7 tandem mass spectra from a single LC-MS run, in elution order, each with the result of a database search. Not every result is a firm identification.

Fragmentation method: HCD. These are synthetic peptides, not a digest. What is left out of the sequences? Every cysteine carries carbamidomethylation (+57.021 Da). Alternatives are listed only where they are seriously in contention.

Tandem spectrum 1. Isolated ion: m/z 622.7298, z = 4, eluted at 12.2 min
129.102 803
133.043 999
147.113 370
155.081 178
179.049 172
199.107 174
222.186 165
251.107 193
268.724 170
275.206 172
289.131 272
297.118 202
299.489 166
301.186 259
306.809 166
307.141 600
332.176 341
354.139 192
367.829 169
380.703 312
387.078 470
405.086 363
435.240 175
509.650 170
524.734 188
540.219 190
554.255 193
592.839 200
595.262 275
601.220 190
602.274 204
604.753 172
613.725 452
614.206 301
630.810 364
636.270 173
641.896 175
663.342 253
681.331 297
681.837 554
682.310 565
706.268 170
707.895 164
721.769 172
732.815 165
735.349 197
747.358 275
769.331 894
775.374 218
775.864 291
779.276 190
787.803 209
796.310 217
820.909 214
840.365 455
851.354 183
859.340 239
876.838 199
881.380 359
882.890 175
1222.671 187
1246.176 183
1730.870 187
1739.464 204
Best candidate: MDLSCSCATGGSCTCASSCKCK
Conf.: high, 90%
Precursor error: -7.4 ppm
Matched peaks:
129.102 803 y1-H2O
133.043 999 imm. C(cam)
147.113 370 y1
155.081 178 ?
179.049 172 ?
199.107 174 ?
222.186 165 ?
251.107 193 ?
268.724 170 ?
275.206 172 ?
289.131 272 y2-H2O
297.118 202 ?
299.489 166 ?
301.186 259 ?
306.809 166 ?
307.141 600 y2
332.176 341 ?
354.139 192 ?
367.829 169 ?
380.703 312 ?
387.078 470 ?
405.086 363 ?
435.240 175 y3
509.650 170 ?
524.734 188 ?
540.219 190 ?
554.255 193 ?
592.839 200 ?
595.262 275 y4
601.220 190 ?
602.274 204 ?
604.753 172 ?
613.725 452 ?
614.206 301 ?
630.810 364 ?
636.270 173 ?
641.896 175 ?
663.342 253 ?
681.331 297 ?
681.837 554 ?
682.310 565 y5
706.268 170 ?
707.895 164 ?
721.769 172 ?
732.815 165 ?
735.349 197 ?
747.358 275 ?
769.331 894 y6
775.374 218 ?
775.864 291 ?
779.276 190 ?
787.803 209 ?
796.310 217 ?
820.909 214 ?
840.365 455 y7
851.354 183 ?
859.340 239 ?
876.838 199 ?
881.380 359 ?
882.890 175 ?
1222.671 187 ?
1246.176 183 ?
1730.870 187 ?
1739.464 204 ?

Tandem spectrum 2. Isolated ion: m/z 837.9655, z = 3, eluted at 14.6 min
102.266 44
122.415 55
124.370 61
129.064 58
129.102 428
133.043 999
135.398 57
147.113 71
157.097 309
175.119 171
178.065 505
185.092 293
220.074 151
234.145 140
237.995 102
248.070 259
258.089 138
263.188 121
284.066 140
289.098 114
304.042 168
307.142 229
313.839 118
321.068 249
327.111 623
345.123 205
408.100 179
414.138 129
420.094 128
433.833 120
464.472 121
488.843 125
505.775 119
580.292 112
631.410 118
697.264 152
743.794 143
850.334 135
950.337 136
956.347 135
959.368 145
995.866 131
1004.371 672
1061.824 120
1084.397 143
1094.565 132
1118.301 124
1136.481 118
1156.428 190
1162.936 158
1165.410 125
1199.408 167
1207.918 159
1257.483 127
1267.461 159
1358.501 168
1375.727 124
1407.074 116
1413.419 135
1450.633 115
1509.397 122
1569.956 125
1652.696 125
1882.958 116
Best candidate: PSCCPSCCQTTCCRTTCCR
Conf.: high, 90%
Precursor error: -0.9 ppm
Matched peaks:
102.266 44 ?
122.415 55 ?
124.370 61 ?
129.064 58 ?
129.102 428 ?
133.043 999 imm. C(cam)
135.398 57 ?
147.113 71 ?
157.097 309 a2
175.119 171 y1
178.065 505 ?
185.092 293 b2
220.074 151 ?
234.145 140 ?
237.995 102 ?
248.070 259 ?
258.089 138 ?
263.188 121 ?
284.066 140 ?
289.098 114 ?
304.042 168 ?
307.142 229 ?
313.839 118 ?
321.068 249 ?
327.111 623 b3-H2O
345.123 205 b3
408.100 179 internal SCC
414.138 129 ?
420.094 128 ?
433.833 120 ?
464.472 121 ?
488.843 125 ?
505.775 119 ?
580.292 112 ?
631.410 118 ?
697.264 152 ?
743.794 143 y11-NH3++
850.334 135 ?
950.337 136 ?
956.347 135 ?
959.368 145 ?
995.866 131 y15-NH3++
1004.371 672 y15++
1061.824 120 ?
1084.397 143 y16++
1094.565 132 ?
1118.301 124 ?
1136.481 118 ?
1156.428 190 ?
1162.936 158 ?
1165.410 125 ?
1199.408 167 y18-NH3++
1207.918 159 y18++
1257.483 127 ?
1267.461 159 ?
1358.501 168 y10-NH3
1375.727 124 ?
1407.074 116 ?
1413.419 135 ?
1450.633 115 ?
1509.397 122 ?
1569.956 125 ?
1652.696 125 ?
1882.958 116 ?

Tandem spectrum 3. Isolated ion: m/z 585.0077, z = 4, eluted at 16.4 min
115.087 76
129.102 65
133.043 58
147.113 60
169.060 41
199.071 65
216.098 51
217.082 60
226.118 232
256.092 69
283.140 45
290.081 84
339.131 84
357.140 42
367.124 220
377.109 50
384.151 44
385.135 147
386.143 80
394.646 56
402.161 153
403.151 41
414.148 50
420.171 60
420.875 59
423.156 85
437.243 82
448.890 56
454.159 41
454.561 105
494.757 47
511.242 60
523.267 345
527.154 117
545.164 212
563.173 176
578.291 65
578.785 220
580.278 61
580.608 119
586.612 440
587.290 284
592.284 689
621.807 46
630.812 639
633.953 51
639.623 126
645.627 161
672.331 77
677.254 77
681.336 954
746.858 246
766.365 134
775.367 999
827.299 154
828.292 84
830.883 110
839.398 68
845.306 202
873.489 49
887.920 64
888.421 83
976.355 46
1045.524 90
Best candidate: EGSECPQGMTSQGDSSSHSLKK
Conf.: very high, 99%
Precursor error: +0.3 ppm
Matched peaks:
115.087 76 ?
129.102 65 y1-H2O
133.043 58 imm. C(cam)
147.113 60 y1
169.060 41 b2-H2O
199.071 65 internal SE-H2O
216.098 51 internal SQ
217.082 60 internal SE
226.118 232 internal PQ
256.092 69 b3-H2O
283.140 45 internal PQG
290.081 84 internal EC
339.131 84 ?
357.140 42 ?
367.124 220 ?
377.109 50 internal SEC
384.151 44 ?
385.135 147 b4-H2O
386.143 80 ?
394.646 56 ?
402.161 153 ?
403.151 41 b4
414.148 50 ?
420.171 60 ?
420.875 59 y12+++
423.156 85 ?
437.243 82 y8++
448.890 56 ?
454.159 41 ?
454.561 105 y13+++
494.757 47 y9++
511.242 60 ?
523.267 345 y10++
527.154 117 ?
545.164 212 b5-H2O
563.173 176 b5
578.291 65 y11-H2O++
578.785 220 y11-NH3++
580.278 61 ?
580.608 119 ?
586.612 440 ?
587.290 284 y11++
592.284 689 y17+++
621.807 46 y12-H2O++
630.812 639 y12++
633.953 51 ?
639.623 126 ?
645.627 161 y18+++
672.331 77 y13-H2O++
677.254 77 ?
681.336 954 y13++
746.858 246 y14++
766.365 134 y15-H2O++
775.367 999 y15++
827.299 154 b8-H2O
828.292 84 b8-NH3
830.883 110 y16-NH3++
839.398 68 y16++
845.306 202 b8
873.489 49 y8
887.920 64 y17++
888.421 83 y17++ 13C
976.355 46 b9
1045.524 90 y10

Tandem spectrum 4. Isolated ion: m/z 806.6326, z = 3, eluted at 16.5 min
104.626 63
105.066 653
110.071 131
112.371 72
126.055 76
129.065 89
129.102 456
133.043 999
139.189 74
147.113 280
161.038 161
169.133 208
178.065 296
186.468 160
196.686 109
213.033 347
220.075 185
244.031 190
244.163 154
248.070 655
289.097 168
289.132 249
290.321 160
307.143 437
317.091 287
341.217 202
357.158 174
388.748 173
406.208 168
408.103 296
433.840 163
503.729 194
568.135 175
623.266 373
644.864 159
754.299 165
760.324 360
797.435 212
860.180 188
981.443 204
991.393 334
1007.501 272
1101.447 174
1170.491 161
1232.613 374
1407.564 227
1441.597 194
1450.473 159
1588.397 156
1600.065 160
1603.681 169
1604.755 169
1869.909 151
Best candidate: SCCSCCPVGCAKCAHGCVCK
Conf.: very high, 99%
Precursor error: +0.2 ppm
Matched peaks:
104.626 63 ?
105.066 653 ?
110.071 131 imm. H
112.371 72 ?
126.055 76 ?
129.065 89 ?
129.102 456 y1-H2O
133.043 999 imm. C(cam)
139.189 74 ?
147.113 280 y1
161.038 161 ?
169.133 208 ?
178.065 296 ?
186.468 160 ?
196.686 109 ?
213.033 347 ?
220.075 185 a2
244.031 190 ?
244.163 154 ?
248.070 655 b2
289.097 168 internal GCA
289.132 249 y2-H2O
290.321 160 ?
307.143 437 y2
317.091 287 ?
341.217 202 ?
357.158 174 internal CPV
388.748 173 ?
406.208 168 y3
408.103 296 b3
433.840 163 ?
503.729 194 ?
568.135 175 internal CCSC
623.266 373 y5
644.864 159 ?
754.299 165 ?
760.324 360 y6
797.435 212 ?
860.180 188 ?
981.443 204 ?
991.393 334 y8
1007.501 272 ?
1101.447 174 ?
1170.491 161 ?
1232.613 374 ?
1407.564 227 y12
1441.597 194 ?
1450.473 159 ?
1588.397 156 ?
1600.065 160 ?
1603.681 169 y14
1604.755 169 ?
1869.909 151 ?

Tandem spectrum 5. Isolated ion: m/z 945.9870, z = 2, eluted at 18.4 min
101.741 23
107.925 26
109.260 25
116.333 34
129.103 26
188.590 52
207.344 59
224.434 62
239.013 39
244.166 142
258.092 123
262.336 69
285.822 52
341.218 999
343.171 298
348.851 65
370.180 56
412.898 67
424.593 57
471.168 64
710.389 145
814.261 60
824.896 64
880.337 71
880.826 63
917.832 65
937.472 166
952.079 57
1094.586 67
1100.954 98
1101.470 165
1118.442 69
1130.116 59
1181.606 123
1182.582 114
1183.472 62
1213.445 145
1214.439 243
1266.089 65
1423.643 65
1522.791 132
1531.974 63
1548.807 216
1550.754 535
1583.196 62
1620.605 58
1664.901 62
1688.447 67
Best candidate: ARDPPATAAAATSPGSQPPK
Conf.: low, 60%
Matched peaks:
101.741 23 ?
107.925 26 ?
109.260 25 ?
116.333 34 ?
129.103 26 y1-H2O
188.590 52 ?
207.344 59 ?
224.434 62 ?
239.013 39 ?
244.166 142 y2
258.092 123 ?
262.336 69 ?
285.822 52 ?
341.218 999 y3
343.171 298 b3
348.851 65 ?
370.180 56 ?
412.898 67 ?
424.593 57 ?
471.168 64 ?
710.389 145 y7
814.261 60 ?
824.896 64 ?
880.337 71 ?
880.826 63 ?
917.832 65 ?
937.472 166 prec-NH3++
952.079 57 ?
1094.586 67 ?
1100.954 98 ?
1101.470 165 ?
1118.442 69 ?
1130.116 59 ?
1181.606 123 b13
1182.582 114 ?
1183.472 62 ?
1213.445 145 ?
1214.439 243 ?
1266.089 65 ?
1423.643 65 ?
1522.791 132 ?
1531.974 63 ?
1548.807 216 y17
1550.754 535 b17
1583.196 62 ?
1620.605 58 ?
1664.901 62 ?
1688.447 67 ?

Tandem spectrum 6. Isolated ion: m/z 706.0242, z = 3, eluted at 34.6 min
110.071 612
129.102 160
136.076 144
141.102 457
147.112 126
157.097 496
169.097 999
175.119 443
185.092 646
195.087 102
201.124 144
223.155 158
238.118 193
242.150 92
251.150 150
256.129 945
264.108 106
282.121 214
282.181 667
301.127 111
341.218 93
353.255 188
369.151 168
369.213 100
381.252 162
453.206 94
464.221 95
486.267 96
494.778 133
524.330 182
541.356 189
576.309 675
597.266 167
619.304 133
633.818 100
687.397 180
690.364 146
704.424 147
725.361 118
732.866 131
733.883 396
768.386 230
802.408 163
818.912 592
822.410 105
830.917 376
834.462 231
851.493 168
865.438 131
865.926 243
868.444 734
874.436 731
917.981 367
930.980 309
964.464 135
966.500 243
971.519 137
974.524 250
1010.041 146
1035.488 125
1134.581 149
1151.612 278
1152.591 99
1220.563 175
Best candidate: SPALSGHSIDYHFYPRLR
Conf.: high, 90%
Precursor error: -6.7 ppm
Matched peaks:
110.071 612 imm. H
129.102 160 ?
136.076 144 imm. Y
141.102 457 internal PA-CO
147.112 126 ?
157.097 496 a2
169.097 999 internal PA
175.119 443 y1
185.092 646 b2
195.087 102 internal GH
201.124 144 internal LS
223.155 158 ?
238.118 193 b3-H2O
242.150 92 ?
251.150 150 ?
256.129 945 b3
264.108 106 internal SGH-H2O
282.121 214 internal SGH
282.181 667 internal PAL
301.127 111 internal YH
341.218 93 a4
353.255 188 ?
369.151 168 internal SGHS
369.213 100 b4
381.252 162 ?
453.206 94 internal HSID
464.221 95 ?
486.267 96 y7-NH3++
494.778 133 y7++
524.330 182 y4-NH3
541.356 189 y4
576.309 675 y8++
597.266 167 ?
619.304 133 ?
633.818 100 y9++
687.397 180 y5-NH3
690.364 146 y10++
704.424 147 y5
725.361 118 y11-NH3++
732.866 131 ?
733.883 396 y11++
768.386 230 ?
802.408 163 y12++
818.912 592 ?
822.410 105 y13-NH3++
830.917 376 y13++
834.462 231 y6-NH3
851.493 168 y6
865.438 131 y14-H2O++
865.926 243 y14-NH3++
868.444 734 ?
874.436 731 y14++
917.981 367 ?
930.980 309 y15++
964.464 135 ?
966.500 243 y16++
971.519 137 y7-NH3
974.524 250 ?
1010.041 146 ?
1035.488 125 ?
1134.581 149 y8-NH3
1151.612 278 y8
1152.591 99 ?
1220.563 175 ?

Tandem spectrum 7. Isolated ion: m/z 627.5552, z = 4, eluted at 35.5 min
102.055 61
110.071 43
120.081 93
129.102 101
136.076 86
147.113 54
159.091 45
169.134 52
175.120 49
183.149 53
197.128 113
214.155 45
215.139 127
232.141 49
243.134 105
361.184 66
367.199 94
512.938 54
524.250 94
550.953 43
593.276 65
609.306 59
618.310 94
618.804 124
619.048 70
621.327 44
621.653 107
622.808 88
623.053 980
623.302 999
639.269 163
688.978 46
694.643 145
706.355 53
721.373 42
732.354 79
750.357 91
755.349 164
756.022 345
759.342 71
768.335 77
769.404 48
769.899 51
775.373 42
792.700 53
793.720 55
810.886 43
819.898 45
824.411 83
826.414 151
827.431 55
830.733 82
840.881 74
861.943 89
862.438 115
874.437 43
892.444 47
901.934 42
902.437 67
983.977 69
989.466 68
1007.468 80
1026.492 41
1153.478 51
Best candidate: QLAICLKYAGVHAENAEDYEGR
Conf.: very high, 99%
Precursor error: +0.2 ppm
Matched peaks:
102.055 61 imm. E
110.071 43 imm. H
120.081 93 ?
129.102 101 ?
136.076 86 imm. Y
147.113 54 ?
159.091 45 ?
169.134 52 ?
175.120 49 y1
183.149 53 ?
197.128 113 ?
214.155 45 a2
215.139 127 ?
232.141 49 y2
243.134 105 ?
361.184 66 y3
367.199 94 ?
512.938 54 ?
524.250 94 y4
550.953 43 ?
593.276 65 ?
609.306 59 ?
618.310 94 ?
618.804 124 ?
619.048 70 ?
621.327 44 ?
621.653 107 ?
622.808 88 ?
623.053 980 prec-H2O++++
623.302 999 prec-NH3++++
639.269 163 y5
688.978 46 ?
694.643 145 y18+++
706.355 53 ?
721.373 42 ?
732.354 79 y19+++
750.357 91 ?
755.349 164 ?
756.022 345 y20+++
759.342 71 y14++
768.335 77 ?
769.404 48 b14-NH3++
769.899 51 b14-NH3++ 13C
775.373 42 ?
792.700 53 ?
793.720 55 y21+++
810.886 43 ?
819.898 45 ?
824.411 83 ?
826.414 151 b15-NH3++
827.431 55 ?
830.733 82 ?
840.881 74 y15++
861.943 89 b16-NH3++
862.438 115 b16-NH3++ 13C
874.437 43 ?
892.444 47 ?
901.934 42 ?
902.437 67 ?
983.977 69 b18-NH3++
989.466 68 ?
1007.468 80 ?
1026.492 41 ?
1153.478 51 y10